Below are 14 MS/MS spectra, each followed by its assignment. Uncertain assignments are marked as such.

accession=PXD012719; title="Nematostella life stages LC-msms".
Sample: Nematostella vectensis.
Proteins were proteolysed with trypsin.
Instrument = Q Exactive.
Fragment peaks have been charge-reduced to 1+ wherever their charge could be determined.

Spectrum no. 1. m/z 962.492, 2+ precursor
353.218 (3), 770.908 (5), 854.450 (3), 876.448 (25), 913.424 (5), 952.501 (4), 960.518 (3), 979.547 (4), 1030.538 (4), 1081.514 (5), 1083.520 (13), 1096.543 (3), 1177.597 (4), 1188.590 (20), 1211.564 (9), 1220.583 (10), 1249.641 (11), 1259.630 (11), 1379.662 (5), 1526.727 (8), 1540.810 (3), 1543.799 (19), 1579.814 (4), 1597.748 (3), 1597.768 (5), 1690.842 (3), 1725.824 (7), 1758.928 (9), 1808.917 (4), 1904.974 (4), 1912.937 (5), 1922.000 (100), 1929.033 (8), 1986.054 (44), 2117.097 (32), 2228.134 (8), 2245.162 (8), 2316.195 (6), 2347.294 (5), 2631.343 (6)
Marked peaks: 960.52 = y10; 1188.59 = y12; 1259.63 = y13; 1540.81 = y16; 770.91 = y16++; 952.50 = p-H2O++
Leading candidate: SFFPAIAPMTVGDAEGAIK at M+2 [low, 60%] or none of these [low, 40%]

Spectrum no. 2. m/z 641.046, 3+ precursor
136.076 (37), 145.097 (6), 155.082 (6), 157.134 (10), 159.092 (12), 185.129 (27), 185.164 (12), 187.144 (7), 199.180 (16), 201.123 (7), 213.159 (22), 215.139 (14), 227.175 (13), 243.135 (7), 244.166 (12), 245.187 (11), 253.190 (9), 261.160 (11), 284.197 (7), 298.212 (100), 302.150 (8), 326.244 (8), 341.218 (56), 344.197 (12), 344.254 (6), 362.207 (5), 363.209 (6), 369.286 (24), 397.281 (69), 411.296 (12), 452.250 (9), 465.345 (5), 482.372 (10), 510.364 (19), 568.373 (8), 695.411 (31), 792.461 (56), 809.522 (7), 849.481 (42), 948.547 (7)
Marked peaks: 244.17 = y2; 341.22 = y3; 695.41 = y7; 792.46 = y8; 849.48 = y9; 948.55 = y10; 227.18 = b2; 568.37 = b5; 809.52 = b8; 199.18 = a2; 284.20 = internal-VIA; 452.25 = internal-PPSGL; 136.08 = Imm-Y
Leading candidate: LLLEVIAGYVGPPSGLPPK at M+1 [high, 99%]

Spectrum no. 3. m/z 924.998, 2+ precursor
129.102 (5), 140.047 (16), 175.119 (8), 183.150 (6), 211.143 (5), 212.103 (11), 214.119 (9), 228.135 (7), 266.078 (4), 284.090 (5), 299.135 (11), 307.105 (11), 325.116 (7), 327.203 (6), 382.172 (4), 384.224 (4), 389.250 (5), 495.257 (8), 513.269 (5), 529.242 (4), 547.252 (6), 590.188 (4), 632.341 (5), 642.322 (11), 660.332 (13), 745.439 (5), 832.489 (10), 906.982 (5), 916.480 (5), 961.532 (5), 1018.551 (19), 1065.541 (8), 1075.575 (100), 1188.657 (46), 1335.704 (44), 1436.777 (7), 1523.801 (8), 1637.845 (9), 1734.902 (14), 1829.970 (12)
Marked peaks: 175.12 = y1; 389.25 = y3; 832.49 = y8; 961.53 = y9; 1018.55 = y10; 1075.58 = y11; 1188.66 = y12; 1436.78 = y14; 1523.80 = y15; 1637.85 = y16; 1734.90 = y17; 211.14 = b2; 513.27 = b5; 660.33 = b6; 495.26 = b5-H2O; 642.32 = b6-H2O; 183.15 = a2; 632.34 = a6; 212.10 = internal-PN; 228.14 = internal-IGG; 299.14 = internal-PNS; 547.25 = internal-PNSTF
Leading candidate: LPNSTFIGGESATALTLR at M+1 [high, 99%]

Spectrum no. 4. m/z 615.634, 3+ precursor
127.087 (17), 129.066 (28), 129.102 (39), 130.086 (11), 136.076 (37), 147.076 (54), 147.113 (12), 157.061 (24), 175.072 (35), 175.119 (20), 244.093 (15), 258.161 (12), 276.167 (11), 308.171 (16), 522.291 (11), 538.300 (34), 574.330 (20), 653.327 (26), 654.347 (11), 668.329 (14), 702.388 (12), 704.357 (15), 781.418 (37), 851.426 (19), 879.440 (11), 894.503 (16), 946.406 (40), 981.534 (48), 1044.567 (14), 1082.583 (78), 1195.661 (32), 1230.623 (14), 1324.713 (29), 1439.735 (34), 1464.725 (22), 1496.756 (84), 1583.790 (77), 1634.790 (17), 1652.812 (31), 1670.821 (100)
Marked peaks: 175.12 = y1; 276.17 = y2; 538.30 = y4; 653.33 = y5; 781.42 = y6; 894.50 = y7; 981.53 = y8; 1082.58 = y9; 1195.66 = y10; 1324.71 = y11; 1439.74 = y12; 1496.76 = y13; 1583.79 = y14; 1670.82 = y15; 879.44 = y16++; 175.07 = b2; 654.35 = y11-NH3++; 1652.81 = y15-H2O; 157.06 = b2-H2O; 244.09 = b3-H2O; 147.08 = a2; 136.08 = Imm-Y
Leading candidate: SSSSGDELTSLKDYVTR [high, 99%]

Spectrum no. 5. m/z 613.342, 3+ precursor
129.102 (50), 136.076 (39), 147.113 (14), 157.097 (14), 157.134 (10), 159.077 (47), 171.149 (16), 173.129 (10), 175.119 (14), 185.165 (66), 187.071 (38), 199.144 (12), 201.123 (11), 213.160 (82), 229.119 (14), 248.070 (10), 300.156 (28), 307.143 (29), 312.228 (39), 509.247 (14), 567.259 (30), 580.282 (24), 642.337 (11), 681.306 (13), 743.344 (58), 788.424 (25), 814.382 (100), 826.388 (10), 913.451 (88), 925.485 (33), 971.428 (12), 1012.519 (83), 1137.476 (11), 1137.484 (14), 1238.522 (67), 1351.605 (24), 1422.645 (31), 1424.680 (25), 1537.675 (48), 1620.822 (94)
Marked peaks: 175.12 = y1; 509.25 = y4; 580.28 = y5; 743.34 = y6; 814.38 = y7; 913.45 = y8; 1012.52 = y9; 312.23 = internal-VIV; 136.08 = Imm-Y
Leading candidate: C[Carbamidomethyl]PKVKVIVVAYANYGR at M+1 [fairly high, 90%]

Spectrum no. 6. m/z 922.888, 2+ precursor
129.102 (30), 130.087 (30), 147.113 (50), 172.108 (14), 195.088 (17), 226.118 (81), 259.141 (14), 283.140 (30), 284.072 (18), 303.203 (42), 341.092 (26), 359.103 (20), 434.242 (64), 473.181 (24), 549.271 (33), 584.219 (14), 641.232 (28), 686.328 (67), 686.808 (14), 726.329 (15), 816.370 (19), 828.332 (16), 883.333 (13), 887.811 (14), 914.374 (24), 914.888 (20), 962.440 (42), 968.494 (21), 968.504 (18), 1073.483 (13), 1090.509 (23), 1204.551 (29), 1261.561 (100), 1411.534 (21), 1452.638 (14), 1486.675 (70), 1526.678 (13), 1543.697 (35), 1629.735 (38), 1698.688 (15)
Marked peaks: 147.11 = y1; 303.20 = y3; 434.24 = y4; 549.27 = y5; 686.33 = y6; 962.44 = y8; 1090.51 = y9; 1204.55 = y10; 1261.56 = y11; 1486.68 = y13; 1543.70 = y14; 359.10 = b4; 584.22 = b6; 641.23 = b7; 883.33 = b9; 1411.53 = b13; 1698.69 = b16; 129.10 = y1-H2O; 130.09 = y1-NH3; 1073.48 = y9-NH3; 686.81 = y12-NH3++; 1526.68 = y14-NH3; 284.07 = b3-H2O; 341.09 = b4-H2O; 914.37 = p-NH3++; 226.12 = internal-PQ; 283.14 = internal-GPQ
Leading candidate: C[Pyro-carbamidomethyl]ASGPQGNQFEHDMGVK [medium, 70%] or none of these [very low, 30%]

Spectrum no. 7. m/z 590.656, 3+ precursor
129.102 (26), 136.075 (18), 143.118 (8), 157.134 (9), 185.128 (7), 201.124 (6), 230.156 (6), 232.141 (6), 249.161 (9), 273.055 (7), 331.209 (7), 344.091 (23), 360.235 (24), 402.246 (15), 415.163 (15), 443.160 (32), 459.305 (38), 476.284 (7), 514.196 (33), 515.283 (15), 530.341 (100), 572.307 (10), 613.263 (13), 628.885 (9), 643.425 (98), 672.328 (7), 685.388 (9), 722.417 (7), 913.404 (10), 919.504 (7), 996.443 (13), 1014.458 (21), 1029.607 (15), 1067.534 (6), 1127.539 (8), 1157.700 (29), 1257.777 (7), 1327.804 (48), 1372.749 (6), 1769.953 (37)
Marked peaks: 360.24 = y3; 459.31 = y4; 230.16 = y4++; 530.34 = y5; 643.43 = y6; 1029.61 = y10; 1157.70 = y11; 628.89 = y12++; 1327.80 = y13; 273.06 = b2; 344.09 = b3; 443.16 = b4; 514.20 = b5; 613.26 = b6; 913.40 = b9; 1014.46 = b10; 1127.54 = b11; 129.10 = y1-H2O; 996.44 = b10-H2O; 415.16 = a4; 1769.95 = p; 157.13 = internal-LA-CO; 185.13 = internal-LA
Leading candidate: C[Pyro-carbamidomethyl]EAVAVKGDTILAVGRK [medium, 75%] or none of these [very low, 25%]

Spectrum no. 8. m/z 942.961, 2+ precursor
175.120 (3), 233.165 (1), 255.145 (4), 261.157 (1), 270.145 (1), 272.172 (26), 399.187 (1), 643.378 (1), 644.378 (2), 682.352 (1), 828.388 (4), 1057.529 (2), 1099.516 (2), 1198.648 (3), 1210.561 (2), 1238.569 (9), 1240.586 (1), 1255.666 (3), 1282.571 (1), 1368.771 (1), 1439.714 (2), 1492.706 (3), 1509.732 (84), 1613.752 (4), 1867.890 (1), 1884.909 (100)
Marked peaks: 175.12 = y1; 272.17 = y2; 828.39 = y6; 1099.52 = y8; 1509.73 = y12; 261.16 = b2; 1057.53 = b9; 1613.75 = b13; 255.15 = y2-NH3; 1282.57 = y10-NH3; 1492.71 = y12-NH3; 233.17 = a2; 1884.91 = p; 682.35 = internal-PLAERD
Leading candidate: FIDPLAERDTYYEPR [fairly high, 90%]

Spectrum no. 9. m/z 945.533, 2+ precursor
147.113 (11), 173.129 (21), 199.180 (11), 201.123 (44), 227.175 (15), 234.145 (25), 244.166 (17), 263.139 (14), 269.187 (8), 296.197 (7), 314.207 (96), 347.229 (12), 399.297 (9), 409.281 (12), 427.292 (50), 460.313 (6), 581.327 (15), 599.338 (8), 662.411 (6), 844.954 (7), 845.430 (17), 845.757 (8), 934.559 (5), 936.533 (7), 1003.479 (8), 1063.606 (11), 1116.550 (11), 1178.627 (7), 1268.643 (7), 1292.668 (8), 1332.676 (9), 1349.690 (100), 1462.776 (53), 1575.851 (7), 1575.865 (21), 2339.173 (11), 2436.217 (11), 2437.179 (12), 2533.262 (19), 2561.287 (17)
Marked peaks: 147.11 = y1; 234.15 = y2; 347.23 = y3; 460.31 = y4; 662.41 = y6; 934.56 = y9; 1063.61 = y10; 1178.63 = y11; 1292.67 = y12; 1349.69 = y13; 1462.78 = y14; 1575.87 = y15; 201.12 = b2; 314.21 = b3; 427.29 = b4; 1332.68 = y13-NH3; 296.20 = b3-H2O; 409.28 = b4-H2O; 173.13 = a2; 399.30 = a4; 199.18 = internal-II-CO; 227.18 = internal-II
Leading candidate: SIILIGNDESGKTTLISK at M+1 [high, 99%]

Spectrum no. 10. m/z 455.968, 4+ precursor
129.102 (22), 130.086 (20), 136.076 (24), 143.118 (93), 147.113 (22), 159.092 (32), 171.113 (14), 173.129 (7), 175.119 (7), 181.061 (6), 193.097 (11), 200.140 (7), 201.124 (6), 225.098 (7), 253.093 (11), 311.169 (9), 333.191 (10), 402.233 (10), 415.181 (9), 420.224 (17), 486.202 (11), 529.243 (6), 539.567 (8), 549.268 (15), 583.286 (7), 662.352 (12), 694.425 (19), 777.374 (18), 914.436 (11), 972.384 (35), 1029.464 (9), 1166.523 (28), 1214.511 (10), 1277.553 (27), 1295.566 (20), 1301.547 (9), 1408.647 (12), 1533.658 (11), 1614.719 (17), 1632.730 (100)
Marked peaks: 147.11 = y1; 333.19 = y2; 420.22 = y3; 549.27 = y4; 662.35 = y5; 777.37 = y6; 914.44 = y7; 1029.46 = y8; 1166.52 = y9; 1295.57 = y10; 1408.65 = y11; 171.11 = b2; 129.10 = y1-H2O; 130.09 = y1-NH3; 1277.55 = y10-H2O; 1632.73 = y13-H2O; 143.12 = a2; 225.10 = internal-HD-CO; 253.09 = internal-HD; 159.09 = Imm-W
Leading candidate: GLQNIEHDHDIESWK [high, 99%]

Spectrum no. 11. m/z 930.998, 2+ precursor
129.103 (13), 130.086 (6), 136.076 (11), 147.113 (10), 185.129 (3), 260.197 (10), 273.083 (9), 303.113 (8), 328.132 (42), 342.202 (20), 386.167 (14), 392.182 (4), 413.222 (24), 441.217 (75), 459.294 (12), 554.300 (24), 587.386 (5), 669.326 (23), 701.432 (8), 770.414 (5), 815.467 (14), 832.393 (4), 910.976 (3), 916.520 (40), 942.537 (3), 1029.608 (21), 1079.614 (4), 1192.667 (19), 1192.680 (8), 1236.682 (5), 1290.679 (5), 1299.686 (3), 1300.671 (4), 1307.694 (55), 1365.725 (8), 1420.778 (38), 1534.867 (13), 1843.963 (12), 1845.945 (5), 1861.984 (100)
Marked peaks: 147.11 = y1; 260.20 = y2; 459.29 = y4; 587.39 = y5; 701.43 = y6; 815.47 = y7; 916.52 = y8; 1029.61 = y9; 1192.67 = y10; 1307.69 = y11; 1420.78 = y12; 328.13 = b3; 441.22 = b4; 554.30 = b5; 669.33 = b6; 832.39 = b7; 129.10 = y1-H2O; 130.09 = y1-NH3; 1290.68 = y11-NH3; 413.22 = a4; 185.13 = internal-LA; 342.20 = internal-LLD; 392.18 = internal-LDY; 136.08 = Imm-Y
Leading candidate: C[Pyro-carbamidomethyl]LALLDYLTNNKAQLK [medium, 70%] or none of these [very low, 30%]

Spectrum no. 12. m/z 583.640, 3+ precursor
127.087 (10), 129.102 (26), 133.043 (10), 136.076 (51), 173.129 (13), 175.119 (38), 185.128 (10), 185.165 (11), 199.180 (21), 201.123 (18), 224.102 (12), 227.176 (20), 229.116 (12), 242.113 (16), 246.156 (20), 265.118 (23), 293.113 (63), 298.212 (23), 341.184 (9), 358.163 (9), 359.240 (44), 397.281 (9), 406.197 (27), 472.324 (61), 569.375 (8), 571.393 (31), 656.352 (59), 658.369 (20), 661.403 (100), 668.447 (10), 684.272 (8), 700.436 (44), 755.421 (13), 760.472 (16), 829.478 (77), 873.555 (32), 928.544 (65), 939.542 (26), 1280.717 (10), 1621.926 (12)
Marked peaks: 175.12 = y1; 246.16 = y2; 359.24 = y3; 472.32 = y4; 571.39 = y5; 700.44 = y6; 829.48 = y7; 928.54 = y8; 242.11 = b3-H2O; 341.18 = b4-H2O; 298.21 = internal-LLA; 358.16 = internal-VEE; 397.28 = internal-VLLA; 133.04 = Imm-C(cam)
Leading candidate: GTTVSNC[Carbamidomethyl]VVEEVLLAR at M+2 [fairly high, 95%]

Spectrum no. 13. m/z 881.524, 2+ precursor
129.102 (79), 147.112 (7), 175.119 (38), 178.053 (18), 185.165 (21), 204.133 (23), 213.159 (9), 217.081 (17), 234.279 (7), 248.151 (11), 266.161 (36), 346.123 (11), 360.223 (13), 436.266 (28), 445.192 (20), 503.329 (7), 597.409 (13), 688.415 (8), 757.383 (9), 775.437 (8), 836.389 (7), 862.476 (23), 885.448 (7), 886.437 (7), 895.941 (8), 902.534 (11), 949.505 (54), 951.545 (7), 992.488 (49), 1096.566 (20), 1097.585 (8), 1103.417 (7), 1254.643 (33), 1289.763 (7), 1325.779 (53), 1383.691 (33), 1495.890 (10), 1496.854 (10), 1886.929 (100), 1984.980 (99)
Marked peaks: 147.11 = y1; 204.13 = y2; 360.22 = y4; 902.53 = y10; 1325.78 = y14; 1495.89 = y16; 266.16 = b2; 436.27 = b4; 129.10 = y1-H2O; 248.15 = b2-H2O
Leading candidate: HKGLPQVVGLTASLGVGK at M+1 [fairly high, 90%]

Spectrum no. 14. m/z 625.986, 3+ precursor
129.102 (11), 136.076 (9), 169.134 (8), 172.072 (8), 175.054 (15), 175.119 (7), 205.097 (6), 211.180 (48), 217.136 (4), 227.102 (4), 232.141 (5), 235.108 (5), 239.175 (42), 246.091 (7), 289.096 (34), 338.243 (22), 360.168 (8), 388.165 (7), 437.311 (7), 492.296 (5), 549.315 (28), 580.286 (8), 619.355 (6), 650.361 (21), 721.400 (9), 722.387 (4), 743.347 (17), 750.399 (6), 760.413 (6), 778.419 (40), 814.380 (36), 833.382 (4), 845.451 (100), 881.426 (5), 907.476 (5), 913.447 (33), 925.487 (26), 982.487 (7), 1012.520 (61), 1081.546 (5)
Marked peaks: 175.12 = y1; 232.14 = y2; 492.30 = y4; 549.32 = y5; 650.36 = y6; 721.40 = y7; 778.42 = y8; 925.49 = y9; 760.41 = y8-H2O; 907.48 = y9-H2O; 833.38 = b9-H2O
Leading candidate: SSFNGVSATVFGATGFLGR at M+1 [fairly high, 90%]